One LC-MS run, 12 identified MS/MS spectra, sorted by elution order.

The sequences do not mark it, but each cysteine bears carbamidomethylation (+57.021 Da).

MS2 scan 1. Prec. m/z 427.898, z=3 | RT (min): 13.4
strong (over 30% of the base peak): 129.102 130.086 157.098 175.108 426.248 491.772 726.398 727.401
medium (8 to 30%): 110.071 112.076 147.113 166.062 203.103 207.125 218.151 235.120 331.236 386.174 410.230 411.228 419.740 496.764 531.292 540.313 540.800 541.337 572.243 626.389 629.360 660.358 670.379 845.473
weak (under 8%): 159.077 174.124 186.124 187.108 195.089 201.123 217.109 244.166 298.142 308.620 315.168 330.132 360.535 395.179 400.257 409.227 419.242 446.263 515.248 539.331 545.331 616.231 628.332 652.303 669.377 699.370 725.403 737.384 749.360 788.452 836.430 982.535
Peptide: TTPHGKDVDLAK 99%
PTMs: none; Elemental formula: C55H92N16O19
Identified fragments: 110.071 is imm H, 129.102 is y1-18, 130.086 is y1-17, 147.113 is y1, 175.108 is a2, 201.123 is y2-17, 203.103 is b2, 218.151 is y2, 330.132 is int. DVD, 331.236 is y3, 360.535 is y10^3, 446.263 is y4, 491.772 is y9^2, 531.292 is y10-18^2, 545.331 is y5, 660.358 is y6, 788.452 is y7, 836.430 is b8, 845.473 is y8, 982.535 is y9

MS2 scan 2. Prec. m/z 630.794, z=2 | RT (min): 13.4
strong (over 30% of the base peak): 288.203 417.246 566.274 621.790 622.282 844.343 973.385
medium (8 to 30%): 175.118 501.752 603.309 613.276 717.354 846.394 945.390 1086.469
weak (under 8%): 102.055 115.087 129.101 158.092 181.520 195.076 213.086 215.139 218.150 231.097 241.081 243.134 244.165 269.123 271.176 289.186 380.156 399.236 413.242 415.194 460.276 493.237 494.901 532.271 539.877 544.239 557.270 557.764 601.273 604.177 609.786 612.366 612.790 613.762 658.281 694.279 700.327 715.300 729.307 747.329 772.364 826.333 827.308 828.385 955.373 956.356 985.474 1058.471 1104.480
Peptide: EERENADELR 99%
PTMs: none; Elemental formula: C49H81N17O22
Identified fragments: 102.055 is a1, 158.092 is y1-17, 175.118 is y1, 215.139 is int. EL-28, 231.097 is a2, 241.081 is b2-18, 243.134 is int. EL, 271.176 is y2-17, 288.203 is y2, 399.236 is y3-18, 415.194 is b3, 417.246 is y3, 493.237 is y8-17^2, 501.752 is y8^2, 532.271 is y4, 544.239 is b4, 557.270 is y9-18^2, 557.764 is y9-17^2, 566.274 is y9^2, 603.309 is y5, 621.790 is parent-18^2, 622.282 is parent-17^2, 658.281 is b5, 700.327 is y6-17, 717.354 is y6, 826.333 is b7-18, 827.308 is b7-17, 828.385 is y7-18, 844.343 is b7, 846.394 is y7, 945.390 is a8, 955.373 is b8-18, 956.356 is b8-17, 973.385 is b8, 985.474 is y8-17, 1058.471 is a9, 1086.469 is b9

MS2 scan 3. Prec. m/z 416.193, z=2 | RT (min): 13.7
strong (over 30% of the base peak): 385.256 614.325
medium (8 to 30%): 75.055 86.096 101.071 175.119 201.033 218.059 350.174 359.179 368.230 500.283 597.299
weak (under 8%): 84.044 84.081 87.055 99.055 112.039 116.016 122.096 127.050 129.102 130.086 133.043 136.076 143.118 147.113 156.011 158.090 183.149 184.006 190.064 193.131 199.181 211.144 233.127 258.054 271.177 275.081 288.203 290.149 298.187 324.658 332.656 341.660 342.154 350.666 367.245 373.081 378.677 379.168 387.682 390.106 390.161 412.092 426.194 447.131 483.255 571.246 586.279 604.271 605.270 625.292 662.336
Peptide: GCNDPIR 99%
PTMs: only the fixed ones; Elemental formula: C32H54N12O12S
Identified fragments: 86.096 is imm L/I, 87.055 is imm N, 133.043 is imm C(cam), 158.090 is y1-17, 175.119 is y1, 183.149 is int. PI-28, 190.064 is a2, 211.144 is int. PI, 218.059 is b2, 271.177 is y2-17, 275.081 is int. CN, 288.203 is y2, 367.245 is y3-18, 368.230 is y3-17, 378.677 is y6-18^2, 379.168 is y6-17^2, 385.256 is y3, 387.682 is y6^2, 390.106 is int. CND, 447.131 is b4, 483.255 is y4-17, 500.283 is y4, 597.299 is y5-17, 614.325 is y5

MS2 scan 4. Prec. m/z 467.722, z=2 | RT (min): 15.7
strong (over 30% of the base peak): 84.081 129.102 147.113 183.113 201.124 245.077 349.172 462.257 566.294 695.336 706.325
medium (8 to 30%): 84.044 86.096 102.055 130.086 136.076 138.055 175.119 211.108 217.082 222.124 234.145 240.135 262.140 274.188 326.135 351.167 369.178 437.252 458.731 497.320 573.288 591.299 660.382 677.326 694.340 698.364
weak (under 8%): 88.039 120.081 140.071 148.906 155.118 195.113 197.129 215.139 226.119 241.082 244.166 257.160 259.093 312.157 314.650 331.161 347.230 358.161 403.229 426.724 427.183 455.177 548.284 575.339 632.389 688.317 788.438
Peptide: EVDEISDK 99%
PTMs: none; Elemental formula: C38H63N9O18
Identified fragments: 84.044 is imm E-18, 84.081 is imm K-17, 86.096 is imm L/I, 88.039 is imm D, 102.055 is a1, 129.102 is y1-18, 130.086 is y1-17, 147.113 is y1, 201.124 is a2, 211.108 is b2-18, 262.140 is y2, 326.135 is b3-18, 331.161 is y3-18, 349.172 is y3, 358.161 is int. DEI, 455.177 is b4-18, 462.257 is y4, 573.288 is y5-18, 591.299 is y5, 688.317 is y6-18, 706.325 is y6

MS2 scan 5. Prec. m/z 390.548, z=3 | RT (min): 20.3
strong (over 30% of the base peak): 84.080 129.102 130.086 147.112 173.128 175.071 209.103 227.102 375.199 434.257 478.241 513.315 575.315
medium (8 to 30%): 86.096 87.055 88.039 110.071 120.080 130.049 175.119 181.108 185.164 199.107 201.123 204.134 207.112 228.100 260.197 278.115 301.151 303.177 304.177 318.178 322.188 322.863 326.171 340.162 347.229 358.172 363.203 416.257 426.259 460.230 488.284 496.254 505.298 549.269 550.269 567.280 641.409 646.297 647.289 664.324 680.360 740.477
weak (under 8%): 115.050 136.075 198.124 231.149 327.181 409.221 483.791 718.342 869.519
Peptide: HALSSVSIGNGK 99%
PTMs: none; Elemental formula: C49H84N16O17
Identified fragments: 84.080 is imm K-17, 86.096 is imm L/I, 87.055 is imm N, 110.071 is imm H, 129.102 is y1-18, 130.086 is y1-17, 147.112 is y1, 181.108 is a2, 204.134 is y2, 209.103 is b2, 301.151 is y3-17, 304.177 is b3-18, 318.178 is y3, 322.188 is b3, 358.172 is y4-17, 375.199 is y4, 409.221 is b4, 478.241 is b5-18, 488.284 is y5, 496.254 is b5, 575.315 is y6
Likely co-fragmented peptide: KSFADNASSLK (3+), giving 260.197 is y2, 347.229 is y3, 363.203 is b3, 505.298 is y5, 549.269 is b5

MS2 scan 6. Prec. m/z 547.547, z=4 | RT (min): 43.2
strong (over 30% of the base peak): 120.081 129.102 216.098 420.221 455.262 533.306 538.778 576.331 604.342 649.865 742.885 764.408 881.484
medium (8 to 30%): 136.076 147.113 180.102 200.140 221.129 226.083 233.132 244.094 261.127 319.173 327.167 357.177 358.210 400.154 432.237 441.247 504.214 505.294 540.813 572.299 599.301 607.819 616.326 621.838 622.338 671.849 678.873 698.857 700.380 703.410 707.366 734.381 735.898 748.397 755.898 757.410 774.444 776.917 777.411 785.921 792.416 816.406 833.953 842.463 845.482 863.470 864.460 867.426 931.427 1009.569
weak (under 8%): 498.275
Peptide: RFQPSKPSTNAQAAVALTSGR 99%
PTMs: none; Elemental formula: C93H155N31O30
Identified fragments: 120.081 is imm F, 319.173 is y3, 420.221 is y4, 432.237 is b3, 441.247 is int. QPSK, 533.306 is y5, 572.299 is b10^2, 599.301 is b5-17, 604.342 is y6, 607.819 is b11^2, 616.326 is b5, 671.849 is b12^2, 698.857 is b13-17^2, 703.410 is y7, 707.366 is b13^2, 742.885 is b14^2, 774.444 is y8, 792.416 is b15^2, 845.482 is y9
Likely co-fragmented peptide: NELM[+15.9949]LGNTFAAKPNSKPPNK (4+), giving 147.113 is y1, 244.094 is b2, 357.177 is b3, 358.210 is y3, 455.262 is y4, 504.214 is b4, 881.484 is y8

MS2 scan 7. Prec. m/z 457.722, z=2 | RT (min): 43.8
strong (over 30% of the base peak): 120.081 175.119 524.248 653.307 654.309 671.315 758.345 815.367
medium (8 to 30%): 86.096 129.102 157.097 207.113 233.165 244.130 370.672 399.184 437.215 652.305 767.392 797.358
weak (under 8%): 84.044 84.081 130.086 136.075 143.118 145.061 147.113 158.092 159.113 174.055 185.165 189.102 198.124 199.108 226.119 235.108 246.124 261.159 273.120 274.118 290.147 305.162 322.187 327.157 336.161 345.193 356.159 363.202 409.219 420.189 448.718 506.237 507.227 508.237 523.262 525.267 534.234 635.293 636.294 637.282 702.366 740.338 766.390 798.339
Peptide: VGSFSFDR 99%
PTMs: none; Elemental formula: C41H59N11O13
Identified fragments: 120.081 is imm F, 129.102 is a2, 145.061 is int. GS, 157.097 is b2, 158.092 is y1-17, 175.119 is y1, 207.113 is int. SF-28, 226.119 is b3-18, 235.108 is int. SF, 244.130 is b3, 273.120 is y2-17, 290.147 is y2, 327.157 is y5-18^2, 336.161 is y5^2, 370.672 is y6-18^2, 399.184 is y7-18^2, 420.189 is y3-17, 437.215 is y3, 448.718 is parent-18^2, 506.237 is y4-18, 524.248 is y4, 653.307 is y5-18, 671.315 is y5, 758.345 is y6, 797.358 is y7-18, 798.339 is y7-17, 815.367 is y7

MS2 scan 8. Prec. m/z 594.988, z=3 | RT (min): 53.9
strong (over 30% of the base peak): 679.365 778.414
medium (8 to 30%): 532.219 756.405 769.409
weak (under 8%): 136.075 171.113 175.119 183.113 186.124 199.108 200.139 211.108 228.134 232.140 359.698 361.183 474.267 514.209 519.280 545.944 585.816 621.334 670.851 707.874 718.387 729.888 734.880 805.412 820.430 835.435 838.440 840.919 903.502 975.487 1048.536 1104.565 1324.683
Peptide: LNPTPRPTTSPFLEGR 99%
PTMs: none; Elemental formula: C79H127N23O24
Identified fragments: 171.113 is int. PT-28, 175.119 is y1, 199.108 is int. PT, 200.139 is a2, 211.108 is b2-17, 228.134 is b2, 232.140 is y2, 359.698 is y6^2, 361.183 is y3, 474.267 is y4, 519.280 is y14^3, 621.334 is y5, 670.851 is y12-17^2, 679.365 is y12^2, 718.387 is y6, 729.888 is y13^2, 769.409 is y14-18^2, 778.414 is y14^2, 805.412 is y7, 835.435 is y15^2, 1048.536 is b10-17, 1104.565 is y10

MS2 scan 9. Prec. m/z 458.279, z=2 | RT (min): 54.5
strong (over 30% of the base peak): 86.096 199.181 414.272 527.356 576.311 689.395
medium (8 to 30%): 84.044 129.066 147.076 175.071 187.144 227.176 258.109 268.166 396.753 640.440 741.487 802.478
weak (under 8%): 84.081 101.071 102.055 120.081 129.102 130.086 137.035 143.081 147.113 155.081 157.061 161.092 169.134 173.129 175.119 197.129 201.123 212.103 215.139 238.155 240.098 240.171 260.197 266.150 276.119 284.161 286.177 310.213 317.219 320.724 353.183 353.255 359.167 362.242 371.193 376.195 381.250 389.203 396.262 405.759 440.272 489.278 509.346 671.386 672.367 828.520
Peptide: SSTLIPGIK 99%
PTMs: none; Elemental formula: C41H74N10O13
Identified fragments: 84.081 is imm K-17, 86.096 is imm L/I, 129.102 is y1-18, 130.086 is y1-17, 147.076 is a2, 147.113 is y1, 155.081 is int. PG, 157.061 is b2-18, 175.071 is b2, 187.144 is int. TL-28, 197.129 is int. TL-18, 215.139 is int. TL, 258.109 is b3-18, 260.197 is y2, 268.166 is int. IPG, 276.119 is b3, 317.219 is y3, 320.724 is y6^2, 362.242 is y7-18^2, 371.193 is b4-18, 381.250 is int. LIPG, 389.203 is b4, 396.262 is y4-18, 405.759 is y8-18^2, 414.272 is y4, 527.356 is y5, 640.440 is y6, 741.487 is y7, 828.520 is y8
Likely co-fragmented peptide: ILISLNSR (2+), giving 175.119 is y1, 227.176 is b2, 376.195 is y3, 489.278 is y4, 576.311 is y5, 689.395 is y6, 802.478 is y7

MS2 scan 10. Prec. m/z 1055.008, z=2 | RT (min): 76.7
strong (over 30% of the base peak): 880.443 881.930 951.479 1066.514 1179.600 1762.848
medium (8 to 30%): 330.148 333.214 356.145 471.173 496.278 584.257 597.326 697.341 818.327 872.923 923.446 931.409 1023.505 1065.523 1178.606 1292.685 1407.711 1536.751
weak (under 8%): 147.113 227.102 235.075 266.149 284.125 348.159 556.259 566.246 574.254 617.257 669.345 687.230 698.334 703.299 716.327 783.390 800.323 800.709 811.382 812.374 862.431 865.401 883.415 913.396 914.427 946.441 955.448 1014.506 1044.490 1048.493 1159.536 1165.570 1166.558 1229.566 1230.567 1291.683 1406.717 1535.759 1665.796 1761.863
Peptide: ISM[+15.9949]PEEDLLNAPGETYSVK 99%
PTMs: oxidation on M3; Elemental formula: C91H145N21O34S
Identified fragments: 147.113 is y1, 227.102 is int. PE, 235.075 is int. SM[+15.9949], 284.125 is int. PGE, 330.148 is b3-18, 333.214 is y3, 348.159 is b3, 356.145 is int. PEE, 471.173 is int. PEED, 496.278 is y4, 574.254 is b5, 584.257 is int. PEEDL, 597.326 is y5, 697.341 is int. PEEDLL, 703.299 is b6, 783.390 is y7, 818.327 is b7, 862.431 is y8-18, 872.923 is y16-17^2, 880.443 is y8, 913.396 is b8-18, 931.409 is b8, 946.441 is y17-17^2, 951.479 is y9, 1044.490 is b9, 1048.493 is y10-17, 1065.523 is y10, 1165.570 is b11-64, 1178.606 is y11, 1229.566 is b11, 1230.567 is b11 iso1, 1291.683 is y12, 1406.717 is y13, 1535.759 is y14, 1761.863 is y16

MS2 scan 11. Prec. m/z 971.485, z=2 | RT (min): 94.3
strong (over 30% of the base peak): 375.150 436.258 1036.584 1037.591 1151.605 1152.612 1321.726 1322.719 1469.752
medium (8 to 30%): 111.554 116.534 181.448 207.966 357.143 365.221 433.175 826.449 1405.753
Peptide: STGEVM[+15.9949]GIDPLYNIAFAK 90%
PTMs: oxidation on M6; Elemental formula: C87H136N20O28S
Identified fragments: 357.143 is b4-18, 365.221 is y3, 375.150 is b4, 433.175 is int. GEVM[+15.9949], 436.258 is y4, 826.449 is y7, 1036.584 is y9, 1037.591 is y9 iso1, 1151.605 is y10, 1321.726 is y12, 1322.719 is y12 iso1

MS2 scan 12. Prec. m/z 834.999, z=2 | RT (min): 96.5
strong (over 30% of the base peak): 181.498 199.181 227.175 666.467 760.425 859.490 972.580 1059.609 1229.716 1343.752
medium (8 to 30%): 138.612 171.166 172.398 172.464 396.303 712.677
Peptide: LLVNGLSLVSDQGLIK 90%
PTMs: none; Elemental formula: C75H133N19O23
Identified fragments: 199.181 is a2, 227.175 is b2, 760.425 is y7, 859.490 is y8, 972.580 is y9, 1059.609 is y10, 1229.716 is y12, 1343.752 is y13

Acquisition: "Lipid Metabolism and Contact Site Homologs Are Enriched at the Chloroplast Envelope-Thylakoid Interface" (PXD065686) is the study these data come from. This sample is of Lathyrus oleraceus origin. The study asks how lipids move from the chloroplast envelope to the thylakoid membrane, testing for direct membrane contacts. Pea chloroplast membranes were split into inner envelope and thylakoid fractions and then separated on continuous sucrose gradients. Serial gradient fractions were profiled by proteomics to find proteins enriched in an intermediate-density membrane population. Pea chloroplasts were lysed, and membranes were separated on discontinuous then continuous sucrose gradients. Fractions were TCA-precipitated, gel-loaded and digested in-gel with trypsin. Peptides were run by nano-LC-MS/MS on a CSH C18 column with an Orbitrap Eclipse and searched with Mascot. Conditions of this sample: material: chloroplast membrane fraction; extract: sucrose gradient membrane fraction, in-gel tryptic digest. Protein digestion was performed with trypsin. The mass spectrometer used for acquisition was Orbitrap Eclipse.